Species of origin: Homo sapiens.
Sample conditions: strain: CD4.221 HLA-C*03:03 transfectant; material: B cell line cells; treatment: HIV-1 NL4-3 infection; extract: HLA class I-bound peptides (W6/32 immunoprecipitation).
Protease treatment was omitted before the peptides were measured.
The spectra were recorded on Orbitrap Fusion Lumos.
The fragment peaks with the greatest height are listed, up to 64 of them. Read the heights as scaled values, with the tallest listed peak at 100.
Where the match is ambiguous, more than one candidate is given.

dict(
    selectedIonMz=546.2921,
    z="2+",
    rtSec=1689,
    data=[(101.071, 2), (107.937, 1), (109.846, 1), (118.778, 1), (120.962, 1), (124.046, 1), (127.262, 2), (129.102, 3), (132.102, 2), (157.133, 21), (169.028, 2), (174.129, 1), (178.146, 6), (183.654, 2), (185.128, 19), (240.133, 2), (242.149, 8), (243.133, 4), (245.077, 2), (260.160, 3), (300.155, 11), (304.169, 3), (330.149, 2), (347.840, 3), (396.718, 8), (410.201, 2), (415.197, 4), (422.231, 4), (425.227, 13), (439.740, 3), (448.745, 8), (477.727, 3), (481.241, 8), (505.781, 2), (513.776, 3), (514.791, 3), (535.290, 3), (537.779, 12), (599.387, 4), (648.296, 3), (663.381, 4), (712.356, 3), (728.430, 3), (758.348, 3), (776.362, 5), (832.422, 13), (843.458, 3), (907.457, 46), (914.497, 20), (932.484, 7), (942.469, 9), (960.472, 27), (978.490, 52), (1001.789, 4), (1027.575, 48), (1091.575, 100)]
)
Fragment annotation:
- y(1), 132.102
- y(2), 260.160
- y(4), 535.290
- y(5), 663.381
- y(6)++, 396.718
- y(7), 907.457
- y(8), 978.490
- b(2), 185.128
- b(3), 300.155
- b(7), 832.422
- b(8), 960.472
- y(2)-H2O, 242.149
- y(2)-NH3, 243.133
- y(5)-CH4SO, 599.387
- y(6)-CH4SO, 728.430
- y(7)-CH4SO, 843.458
- y(8)-CH4SO, 914.497
- b(8)-H2O, 942.469
- a(2), 157.133
- a(8), 932.484
- p-NH3++, 537.779
- p, 1091.575
- DE internal, 245.077
- Imm-Q, 101.071
Proposed peptide: LADEKM[+15.9949]KQL
Est. probability: 99%
Chemical formula: C46H82N12O16S
Mass error: +0.4 ppm
Share of listed intensity explained: 72%
Bonds covered: 7 of 8
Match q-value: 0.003
Species: Homo sapiens
Precursor neutral mass: 1090.570 Da
Order taken from the database: M6-K7